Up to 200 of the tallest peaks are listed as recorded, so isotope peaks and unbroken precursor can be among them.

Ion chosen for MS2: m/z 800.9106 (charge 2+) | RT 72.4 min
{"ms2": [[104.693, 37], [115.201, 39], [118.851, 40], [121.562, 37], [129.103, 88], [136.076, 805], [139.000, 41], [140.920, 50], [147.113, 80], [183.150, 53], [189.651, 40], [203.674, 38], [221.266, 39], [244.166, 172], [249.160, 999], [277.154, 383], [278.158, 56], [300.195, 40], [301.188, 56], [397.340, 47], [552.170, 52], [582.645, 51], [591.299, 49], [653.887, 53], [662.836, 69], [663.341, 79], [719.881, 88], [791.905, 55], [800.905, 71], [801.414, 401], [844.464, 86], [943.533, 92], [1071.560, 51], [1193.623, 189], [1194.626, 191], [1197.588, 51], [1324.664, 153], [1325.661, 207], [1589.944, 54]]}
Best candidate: YIMSYVSRVSGGGPK
Certainty: firm
Mods: none | Calculated monoisotopic mass: 1599.8079 Da | Matched intensity: 73% | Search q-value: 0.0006 | Measured neutral mass: 1599.807 Da | Residues the ladder does not order: Y1-I2, S4-Y5, S7-G12
Fragment matches: {"249.160": "a2", "136.076": "imm Y", "277.154": "b2", "1325.661": "y13 13C", "1194.626": "y12 13C", "1193.623": "y12", "244.166": "y2", "1324.664": "y13", "943.533": "y10", "129.103": "y1-H2O", "844.464": "y9", "147.113": "y1", "663.341": "y13²⁺ 13C", "662.836": "y13²⁺", "278.158": "b2 13C", "301.188": "y3", "791.905": "precursor-H2O²⁺"}

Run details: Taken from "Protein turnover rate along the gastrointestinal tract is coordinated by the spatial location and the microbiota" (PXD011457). Species sampled: Mus musculus. Sample conditions: fraction: SAX fraction pH 11. The digest was prepared with trypsin. Spectra were acquired by HCD fragmentation.